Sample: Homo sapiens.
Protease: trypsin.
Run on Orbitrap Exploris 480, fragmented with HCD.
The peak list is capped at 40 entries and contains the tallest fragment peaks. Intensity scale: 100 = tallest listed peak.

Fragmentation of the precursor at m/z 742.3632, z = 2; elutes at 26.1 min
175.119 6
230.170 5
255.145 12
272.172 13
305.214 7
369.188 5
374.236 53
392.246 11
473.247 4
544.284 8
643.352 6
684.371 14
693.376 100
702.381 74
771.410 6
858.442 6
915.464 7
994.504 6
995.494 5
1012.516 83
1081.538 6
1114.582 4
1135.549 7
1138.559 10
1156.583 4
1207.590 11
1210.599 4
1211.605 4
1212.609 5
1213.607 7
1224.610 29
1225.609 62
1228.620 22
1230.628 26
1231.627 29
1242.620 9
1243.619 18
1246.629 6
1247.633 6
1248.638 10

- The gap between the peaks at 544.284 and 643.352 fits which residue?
  The step is 99.068; valine (V) has residue mass 99.068 and matches it.

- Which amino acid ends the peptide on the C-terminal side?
  Arginine, written R.

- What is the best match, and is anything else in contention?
  [TMTpro]-S[Phospho]PGSQVASNPR
Estimated confidence: 99%

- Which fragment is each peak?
  175.119 y1
255.145 y2-NH3
272.172 y2
305.214 intact tag
369.188 y3-NH3
473.247 y4
544.284 y5
643.352 y6
693.376 precursor-H3PO4^2
771.410 y7
858.442 y8
915.464 y9
994.504 y10-H2O
995.494 y10-NH3
1012.516 y10
1114.582 b9-H3PO4

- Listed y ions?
  y1, y2, y4, y5, y6, y7, y8, y9 and y10.

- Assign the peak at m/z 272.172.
  The peak at m/z 272.172 is the ion y2, which here means the last 2 residues (PR), charge 1+.

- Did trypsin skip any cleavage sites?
  None.